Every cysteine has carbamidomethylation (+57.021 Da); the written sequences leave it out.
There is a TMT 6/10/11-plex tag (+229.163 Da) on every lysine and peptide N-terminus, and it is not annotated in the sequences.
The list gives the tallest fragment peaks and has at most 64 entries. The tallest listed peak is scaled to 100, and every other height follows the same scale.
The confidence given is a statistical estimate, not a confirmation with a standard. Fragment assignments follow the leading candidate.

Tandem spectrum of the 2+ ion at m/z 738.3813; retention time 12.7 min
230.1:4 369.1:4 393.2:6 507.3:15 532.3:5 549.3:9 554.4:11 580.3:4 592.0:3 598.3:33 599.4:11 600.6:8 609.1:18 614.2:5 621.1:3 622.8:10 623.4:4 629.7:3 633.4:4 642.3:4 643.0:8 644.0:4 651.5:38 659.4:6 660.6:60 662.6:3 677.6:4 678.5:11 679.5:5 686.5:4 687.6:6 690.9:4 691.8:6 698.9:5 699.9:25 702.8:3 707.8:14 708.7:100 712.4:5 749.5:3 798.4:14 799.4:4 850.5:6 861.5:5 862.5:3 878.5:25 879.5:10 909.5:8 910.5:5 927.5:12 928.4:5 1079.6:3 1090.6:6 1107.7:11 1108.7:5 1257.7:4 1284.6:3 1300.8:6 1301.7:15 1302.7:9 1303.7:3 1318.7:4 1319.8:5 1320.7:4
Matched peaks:
y3 369.1
y5 598.3
y7 798.4
y8 927.5
b1 393.2
b2 549.3
b3 678.5
b4 749.5
b5 878.5
b7 1107.7
b7^2 554.4
b8^2 622.8
b9 1301.7
b9^2 651.5
y5-H2O 580.3
y8-H2O 909.5
b2-NH3 532.3
b5-NH3 861.5
b7-NH3 1090.6
b9-NH3 1284.6
a5 850.5
a7 1079.6
y5 isotope 599.4
b3 isotope 679.5
y7 isotope 799.4
b5-NH3 isotope 862.5
b5 isotope 879.5
y8 isotope 928.4
b7 isotope 1108.7
b9 isotope 1302.7
ID: YREAETQHGR
Confidence in the match: 99%
Modifications: only the fixed ones | Calculated mass: 1474.7480 Da | Matched intensity: 45% | Source protein: Plastid light harvesting protein (PECAL_1P24180, A0A8J2S753) | Taxon: Pelagomonas calceolata | Observed mass: 1474.748 Da | Order not fixed by the main ion series: T6-Q7

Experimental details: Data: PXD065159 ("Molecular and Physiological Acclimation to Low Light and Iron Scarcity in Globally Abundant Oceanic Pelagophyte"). The material is from Pelagomonas calceolata. The sample: strain: CCMP1756; material: cells; medium: Aquil synthetic seawater; mixed conditions: iron replete, deplete and resupply at high and low light, day and night, plus pooled reference; fraction: 9. The digestion used trypsin. Fragment spectra were generated by CID and measured on LTQ Orbitrap Velos. Fragment tolerance: 0.5 m/z.